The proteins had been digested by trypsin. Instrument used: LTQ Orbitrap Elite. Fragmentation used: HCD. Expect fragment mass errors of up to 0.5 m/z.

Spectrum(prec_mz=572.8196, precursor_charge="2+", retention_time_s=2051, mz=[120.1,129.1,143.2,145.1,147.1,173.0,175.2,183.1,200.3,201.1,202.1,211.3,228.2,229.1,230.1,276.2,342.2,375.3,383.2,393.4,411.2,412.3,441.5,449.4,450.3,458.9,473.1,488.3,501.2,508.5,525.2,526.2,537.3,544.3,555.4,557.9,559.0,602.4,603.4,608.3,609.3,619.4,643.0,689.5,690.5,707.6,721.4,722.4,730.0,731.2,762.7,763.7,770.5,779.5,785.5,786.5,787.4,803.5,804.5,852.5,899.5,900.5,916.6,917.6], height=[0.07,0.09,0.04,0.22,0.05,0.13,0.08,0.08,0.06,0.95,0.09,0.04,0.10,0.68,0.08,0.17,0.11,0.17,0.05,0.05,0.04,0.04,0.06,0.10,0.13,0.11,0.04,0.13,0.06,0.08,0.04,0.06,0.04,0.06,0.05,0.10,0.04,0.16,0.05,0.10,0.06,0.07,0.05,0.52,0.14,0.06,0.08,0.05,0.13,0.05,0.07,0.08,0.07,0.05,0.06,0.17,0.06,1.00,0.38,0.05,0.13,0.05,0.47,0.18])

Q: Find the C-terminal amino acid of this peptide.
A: R, arginine.

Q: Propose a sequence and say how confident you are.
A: DLLNSNLVTR (prob. 99%)

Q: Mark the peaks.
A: 803.5 (y7), 201.1 (a2), 229.1 (b2), 689.5 (y6), 916.6 (y8), 804.5 (y7 13C), 917.6 (y8 13C), 375.3 (y3), 276.2 (y2), 786.5 (y7-NH3), 602.4 (y5), 690.5 (y6 13C), 899.5 (y8-NH3), 488.3 (y4), 458.9 (y8++), 342.2 (b3), 175.2 (y1), 770.5 (b7), 785.5 (y7-H2O), 787.4 (y7-NH3 13C), 603.4 (y5 13C), 900.5 (y8-NH3 13C), 852.5 (b8-NH3), 525.2 (b5-H2O), 211.3 (b2-H2O)

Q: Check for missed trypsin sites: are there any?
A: The peptide contains none.

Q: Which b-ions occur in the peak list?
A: b2, b3 and b7.

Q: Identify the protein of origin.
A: ATP-dependent DNA helicase (Ccel_0373, B8I5U1, Ruminiclostridium cellulolyticum), residues 686 to 695.